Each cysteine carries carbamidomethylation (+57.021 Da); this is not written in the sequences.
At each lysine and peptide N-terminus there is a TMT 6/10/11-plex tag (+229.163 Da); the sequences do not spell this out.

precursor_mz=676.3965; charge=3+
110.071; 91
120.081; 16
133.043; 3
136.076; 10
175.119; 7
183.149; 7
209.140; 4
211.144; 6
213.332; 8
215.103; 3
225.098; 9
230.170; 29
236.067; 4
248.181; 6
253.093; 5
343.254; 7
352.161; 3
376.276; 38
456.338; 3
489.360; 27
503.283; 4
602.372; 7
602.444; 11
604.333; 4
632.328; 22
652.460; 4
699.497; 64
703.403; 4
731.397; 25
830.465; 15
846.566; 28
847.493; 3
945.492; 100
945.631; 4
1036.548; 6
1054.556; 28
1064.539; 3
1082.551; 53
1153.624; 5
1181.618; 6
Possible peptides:
* LCEVVDHVFPLLK	secure, 99%
PTMs: only the fixed ones
Bond coverage: 12 of 12
Source protein: Phosphatidate phosphatase LPIN1 (LPIN1, Q14693)
Taxon: Homo sapiens
Neutral mass: 2026.168 Da
Explained peaks: b6 = 945.49, imm. H = 110.07, y4 = 699.50, b7 = 1082.55, y1 = 376.28, intact tag = 230.17, y5 = 846.57, a7 = 1054.56, y2 = 489.36, b4 = 731.40, b3 = 632.33, imm. F = 120.08, b5 = 830.47, y3 = 602.44, DH-CO internal = 225.10, b1 = 343.25, PL-CO internal = 183.15, b8 = 1181.62, PL internal = 211.14, a8 = 1153.62, DH internal = 253.09, b2 = 503.28, a3 = 604.33, a4 = 703.40, y6 = 945.63, VD internal = 215.10, VDH internal = 352.16, imm. C(cam) = 133.04, b7-H2O = 1064.54

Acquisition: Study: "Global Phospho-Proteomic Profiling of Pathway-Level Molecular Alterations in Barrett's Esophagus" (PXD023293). The sample under study is from Homo sapiens. The digestion used trypsin. Mass spectrometer used: Q Exactive HF-X. Where isotope peaks gave a fragment's charge, it was converted to its singly charged m/z.